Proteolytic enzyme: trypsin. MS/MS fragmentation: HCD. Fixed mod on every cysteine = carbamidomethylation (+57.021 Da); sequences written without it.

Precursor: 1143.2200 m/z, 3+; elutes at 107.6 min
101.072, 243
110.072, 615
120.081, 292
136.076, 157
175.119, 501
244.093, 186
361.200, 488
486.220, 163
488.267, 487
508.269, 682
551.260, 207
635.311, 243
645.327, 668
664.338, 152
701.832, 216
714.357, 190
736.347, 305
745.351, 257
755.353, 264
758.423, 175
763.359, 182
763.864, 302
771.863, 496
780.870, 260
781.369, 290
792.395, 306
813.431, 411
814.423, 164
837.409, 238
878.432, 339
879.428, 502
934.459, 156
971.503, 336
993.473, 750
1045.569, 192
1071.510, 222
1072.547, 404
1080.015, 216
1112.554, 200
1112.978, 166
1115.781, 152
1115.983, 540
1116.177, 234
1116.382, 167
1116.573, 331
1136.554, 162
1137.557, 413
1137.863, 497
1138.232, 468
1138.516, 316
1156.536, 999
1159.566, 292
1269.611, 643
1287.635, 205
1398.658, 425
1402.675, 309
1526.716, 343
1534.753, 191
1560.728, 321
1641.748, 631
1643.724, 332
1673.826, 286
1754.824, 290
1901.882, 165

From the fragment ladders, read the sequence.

The precursor has m/z 1143.2200 and charge 3+, which gives a neutral mass of 3426.638 Da.

In the y series, reading runs from the C-terminus and begins at water plus a proton (19.018):
y1 175.119: +156.101 = R
y2 361.200: +186.081 = W
y3 508.269: +147.069 = F
y4 645.327: +137.058 = H
y5 792.395: +147.068 = F
y6 879.428: +87.033 = S
y7 993.473: +114.045 = N
y8 1156.536: +163.063 = Y
y9 1269.611: +113.075 = L/I
y10 1398.658: +129.047 = E
y11 1526.716: +128.058 = Q
y12 1641.748: +115.032 = D
y13 1754.824: +113.076 = L/I
Last y ion to whole peptide (MH+): 1672.82 = a gap of unknown composition

b series, reading in from the N-terminus, initial value a proton (1.007):
b 488.267: +487.260 = a gap of unknown composition
b 714.357: +226.090 = a gap, perhaps E + P
b 813.431: +99.074 = V
b 971.503: +158.072 = a gap, perhaps A + S, or G + T
b 1072.547: +101.044 = T
b 1159.566: +87.019 = S
b 1287.635: +128.069 = Q
b 1402.675: +115.040 = D
b 1560.728: +158.053 = a gap, perhaps A + S, or G + T
b 1673.826: +113.098 = L/I

Sequence with mass gaps: <gap 487.260><gap 226.090>V<gap 158.072>TSQD<gap 158.053>LLDQELYNSFHFWR. L stands for leucine or isoleucine, which have the same mass.

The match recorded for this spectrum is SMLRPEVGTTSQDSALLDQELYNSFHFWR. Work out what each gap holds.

Gap 487.260 -> SMLR (487.258)
Gap 226.090 -> PE (226.095)
Gap 158.072 -> GT (158.069)
Gap 158.053 -> SA (158.069)
The peptide's calculated mass is 3426.630 Da.

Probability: 99%
Ions assigned:
ion	m/z
imm. Q	101.072
imm. H	110.072
imm. F	120.081
imm. Y	136.076
y1	175.119
int. QD	244.093
y2	361.200
int. LDQE	486.220
b4	488.267
y3	508.269
y9^2+	635.311
y4	645.327
b13^2+	701.832
b6	714.357
b14-H2O^2+	736.347
b14^2+	745.351
y11-NH3^2+	755.353
y11^2+	763.864
b15-H2O^2+	771.863
b15^2+	780.870
b15^2+ M+1	781.369
y5	792.395
b7	813.431
b16^2+	837.409
y6	879.428
y14^2+	934.459
b9	971.503
y7	993.473
b20-NH3^2+	1071.510
b10	1072.547
b20^2+	1080.015
b21^2+	1136.554
prec-NH3^3+	1137.557
y8-H2O	1138.516
y8	1156.536
b11	1159.566
y9	1269.611
b12	1287.635
y10	1398.658
b13	1402.675
y11	1526.716
b15	1560.728
y12	1641.748
b16	1673.826
y13	1754.824